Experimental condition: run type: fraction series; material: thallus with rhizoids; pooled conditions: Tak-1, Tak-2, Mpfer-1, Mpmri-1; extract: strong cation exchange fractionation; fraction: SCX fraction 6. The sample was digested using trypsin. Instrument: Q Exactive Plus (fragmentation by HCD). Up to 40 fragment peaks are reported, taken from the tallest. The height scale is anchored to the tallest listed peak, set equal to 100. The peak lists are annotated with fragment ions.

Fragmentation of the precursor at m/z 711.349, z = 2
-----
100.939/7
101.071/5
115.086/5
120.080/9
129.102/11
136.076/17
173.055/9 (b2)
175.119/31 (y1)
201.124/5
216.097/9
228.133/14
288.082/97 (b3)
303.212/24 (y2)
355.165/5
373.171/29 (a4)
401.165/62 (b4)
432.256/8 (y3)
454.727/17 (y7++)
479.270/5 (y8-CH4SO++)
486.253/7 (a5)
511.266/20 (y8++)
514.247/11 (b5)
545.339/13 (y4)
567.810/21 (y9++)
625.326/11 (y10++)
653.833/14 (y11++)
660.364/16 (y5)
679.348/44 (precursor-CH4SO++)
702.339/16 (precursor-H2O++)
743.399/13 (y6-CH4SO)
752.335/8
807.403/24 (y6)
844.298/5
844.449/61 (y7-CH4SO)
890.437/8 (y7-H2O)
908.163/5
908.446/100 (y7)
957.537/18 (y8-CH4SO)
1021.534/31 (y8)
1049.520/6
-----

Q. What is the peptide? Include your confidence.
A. DGDLITM[Oxidation]DIEKR (very high, 99%)

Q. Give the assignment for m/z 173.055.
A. m/z 173.055 corresponds to b2, i.e. the first 2 residues (DG), charge 1+.

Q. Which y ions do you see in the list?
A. y1, y2, y3, y4, y5, y6, y7, y8, y9, y10 and y11.